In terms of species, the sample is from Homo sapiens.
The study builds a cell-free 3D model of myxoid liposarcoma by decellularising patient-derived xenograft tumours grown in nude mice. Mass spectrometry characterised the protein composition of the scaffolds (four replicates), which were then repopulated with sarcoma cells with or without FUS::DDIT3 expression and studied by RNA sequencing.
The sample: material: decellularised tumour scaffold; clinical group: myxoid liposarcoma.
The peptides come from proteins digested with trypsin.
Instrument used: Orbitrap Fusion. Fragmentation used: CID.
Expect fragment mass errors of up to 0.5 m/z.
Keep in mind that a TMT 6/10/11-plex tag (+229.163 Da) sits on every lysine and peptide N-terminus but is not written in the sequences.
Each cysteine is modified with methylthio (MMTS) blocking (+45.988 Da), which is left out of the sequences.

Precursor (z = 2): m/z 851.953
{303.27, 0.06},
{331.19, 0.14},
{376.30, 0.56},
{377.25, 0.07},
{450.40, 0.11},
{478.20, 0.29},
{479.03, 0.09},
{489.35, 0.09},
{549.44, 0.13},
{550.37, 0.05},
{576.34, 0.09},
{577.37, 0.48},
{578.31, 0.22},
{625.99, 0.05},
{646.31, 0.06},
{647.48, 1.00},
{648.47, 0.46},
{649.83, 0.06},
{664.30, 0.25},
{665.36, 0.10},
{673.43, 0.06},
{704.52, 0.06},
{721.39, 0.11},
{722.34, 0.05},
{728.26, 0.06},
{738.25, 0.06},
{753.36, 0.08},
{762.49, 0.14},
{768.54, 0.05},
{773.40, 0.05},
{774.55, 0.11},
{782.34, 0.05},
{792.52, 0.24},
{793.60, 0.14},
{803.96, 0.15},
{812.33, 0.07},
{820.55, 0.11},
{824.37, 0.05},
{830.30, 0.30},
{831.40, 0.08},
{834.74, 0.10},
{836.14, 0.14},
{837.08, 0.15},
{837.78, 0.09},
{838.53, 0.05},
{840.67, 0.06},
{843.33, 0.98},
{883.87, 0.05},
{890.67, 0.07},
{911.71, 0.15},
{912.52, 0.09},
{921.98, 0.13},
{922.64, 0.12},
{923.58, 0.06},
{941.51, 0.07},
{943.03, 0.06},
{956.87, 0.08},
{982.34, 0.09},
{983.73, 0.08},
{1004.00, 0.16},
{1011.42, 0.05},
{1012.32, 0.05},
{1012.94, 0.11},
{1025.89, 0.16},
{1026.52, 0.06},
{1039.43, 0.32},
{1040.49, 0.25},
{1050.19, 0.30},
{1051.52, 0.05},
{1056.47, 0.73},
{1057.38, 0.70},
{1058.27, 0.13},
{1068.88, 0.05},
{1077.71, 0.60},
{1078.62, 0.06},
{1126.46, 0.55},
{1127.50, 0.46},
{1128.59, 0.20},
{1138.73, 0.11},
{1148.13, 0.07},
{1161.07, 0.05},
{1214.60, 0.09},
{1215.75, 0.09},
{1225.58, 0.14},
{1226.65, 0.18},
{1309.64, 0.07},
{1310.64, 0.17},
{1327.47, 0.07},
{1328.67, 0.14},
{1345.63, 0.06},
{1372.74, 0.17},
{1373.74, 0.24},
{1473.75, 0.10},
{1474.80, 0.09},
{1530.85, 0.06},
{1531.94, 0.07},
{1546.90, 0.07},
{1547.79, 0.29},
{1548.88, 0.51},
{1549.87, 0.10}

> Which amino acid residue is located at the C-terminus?
Lysine, K.

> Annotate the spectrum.
a1 at 303.27; b1 at 331.19; y1 at 376.30; y1 isotope at 377.25; a2 at 450.40; b2 at 478.20; b2 isotope at 479.03; y2 at 489.35; a3 at 549.44; y3 at 576.34; b3 at 577.37; b3 isotope at 578.31; b4-H2O at 646.31; y4 at 647.48; y4 isotope at 648.47; b4 at 664.30; b4 isotope at 665.36; b5 at 721.39; b5 isotope at 722.34; y5 at 762.49; b6-H2O at 774.55; b6 at 792.52; b6 isotope at 793.60; precursor-H2O++ at 843.33; b7 at 941.51; y7 at 982.34; y8 at 1039.43; y8 isotope at 1040.49; b8 at 1056.47; y9 at 1126.46; b10 at 1214.60; y10 at 1225.58; b11-H2O at 1309.64; b11 at 1327.47; y11 at 1372.74

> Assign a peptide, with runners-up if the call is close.
TFVSGACDASIK (0.99)

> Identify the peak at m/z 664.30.
Ion: b4. m/z: 664.30. Corresponds to the first 4 residues (TFVS), charge 1+.

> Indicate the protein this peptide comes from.
Guanine nucleotide-binding protein G(I)/G(S)/G(T) subunit beta-2 (GNB2, P62879), residues 198 to 209.

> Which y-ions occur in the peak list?
y1, y2, y3, y4, y5, y7, y8, y9, y10 and y11.

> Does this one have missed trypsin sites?
Missed sites: 0.